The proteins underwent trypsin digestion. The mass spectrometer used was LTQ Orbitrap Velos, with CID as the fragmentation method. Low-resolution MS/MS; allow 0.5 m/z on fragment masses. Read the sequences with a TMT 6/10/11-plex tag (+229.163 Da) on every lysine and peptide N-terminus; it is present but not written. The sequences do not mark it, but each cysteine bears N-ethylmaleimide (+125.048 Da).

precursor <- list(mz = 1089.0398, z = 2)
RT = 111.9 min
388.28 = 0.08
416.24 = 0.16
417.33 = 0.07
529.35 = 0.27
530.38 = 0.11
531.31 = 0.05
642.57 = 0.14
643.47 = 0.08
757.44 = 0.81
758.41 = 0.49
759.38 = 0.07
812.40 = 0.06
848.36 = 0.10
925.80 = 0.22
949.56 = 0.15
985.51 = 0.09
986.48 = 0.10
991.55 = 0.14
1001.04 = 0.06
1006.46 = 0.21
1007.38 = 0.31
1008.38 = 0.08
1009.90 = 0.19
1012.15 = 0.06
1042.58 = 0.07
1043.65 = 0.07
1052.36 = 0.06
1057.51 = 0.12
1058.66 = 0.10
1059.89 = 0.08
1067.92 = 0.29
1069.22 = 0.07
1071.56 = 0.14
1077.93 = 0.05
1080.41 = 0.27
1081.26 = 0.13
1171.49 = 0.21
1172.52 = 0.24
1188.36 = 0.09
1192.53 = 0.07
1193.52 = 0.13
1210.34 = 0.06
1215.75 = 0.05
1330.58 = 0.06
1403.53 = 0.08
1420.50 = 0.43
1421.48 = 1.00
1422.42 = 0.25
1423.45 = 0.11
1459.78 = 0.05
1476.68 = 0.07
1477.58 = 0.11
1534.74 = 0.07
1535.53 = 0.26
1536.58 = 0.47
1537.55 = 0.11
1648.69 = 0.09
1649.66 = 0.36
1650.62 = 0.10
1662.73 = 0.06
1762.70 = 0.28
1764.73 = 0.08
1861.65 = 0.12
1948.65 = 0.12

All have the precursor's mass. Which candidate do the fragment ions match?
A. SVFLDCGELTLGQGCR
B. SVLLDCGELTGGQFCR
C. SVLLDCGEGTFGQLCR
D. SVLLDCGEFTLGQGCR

SVLLDCGEGTFGQLCR, choice C. Tally of matched b and y ions: 2 for A, 12 for B, 15 for C and 13 for D.

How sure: almost certain
Explained peaks: 757.44 is b5 | 758.41 is b5 isotope | 1420.50 is y11 | 529.35 is b3 | 1535.53 is y12 | 1006.46 is y8 | 1171.49 is b8 | 416.24 is b2 | 949.56 is y7 | 642.57 is b4 | 530.38 is b3 isotope | 848.36 is y6 | 1648.69 is y13 | 985.51 is b6 | 1403.53 is y11-NH3 | 388.28 is a2 | 1476.68 is b11 | 1192.53 is y10 | 1042.58 is b7